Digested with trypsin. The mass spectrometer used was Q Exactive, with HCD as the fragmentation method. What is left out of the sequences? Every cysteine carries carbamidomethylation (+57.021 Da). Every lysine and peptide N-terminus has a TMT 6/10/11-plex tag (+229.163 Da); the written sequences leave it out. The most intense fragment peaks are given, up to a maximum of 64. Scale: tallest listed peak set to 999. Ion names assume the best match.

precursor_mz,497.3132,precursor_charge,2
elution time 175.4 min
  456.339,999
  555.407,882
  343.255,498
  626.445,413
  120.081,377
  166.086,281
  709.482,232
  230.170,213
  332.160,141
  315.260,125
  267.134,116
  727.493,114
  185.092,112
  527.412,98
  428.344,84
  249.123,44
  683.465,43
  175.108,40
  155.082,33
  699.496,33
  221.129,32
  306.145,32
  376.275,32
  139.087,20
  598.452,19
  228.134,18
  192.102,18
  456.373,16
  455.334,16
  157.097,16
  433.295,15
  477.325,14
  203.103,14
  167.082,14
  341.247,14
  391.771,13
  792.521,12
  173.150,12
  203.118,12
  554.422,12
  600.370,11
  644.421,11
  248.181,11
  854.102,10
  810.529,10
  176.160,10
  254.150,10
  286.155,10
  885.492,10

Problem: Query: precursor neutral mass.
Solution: It is 992.612 Da, since (m/z − 1.00728) × 2 gives that value.

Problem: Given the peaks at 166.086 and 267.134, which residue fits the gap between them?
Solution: The separation is 101.048, consistent with threonine (T) at residue mass 101.048.

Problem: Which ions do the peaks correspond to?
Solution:
166.086	y1 +F
267.134	y2 +T
343.255	b1 +L
456.339	b2 +L
555.407	b3 +V
626.445	b4 +A
727.493	b5 +T
249.123	y2-18
709.482	b5-18
810.529	b6-18
315.260	a1
428.344	a2
527.412	a3
598.452	a4
699.496	a5
175.108	int(TT-28)
185.092	int(TT-18)
203.103	int(TT)
120.081	imm F
230.170	cleaved tag

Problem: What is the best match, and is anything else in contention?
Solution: LLVATTF (confident, 99%)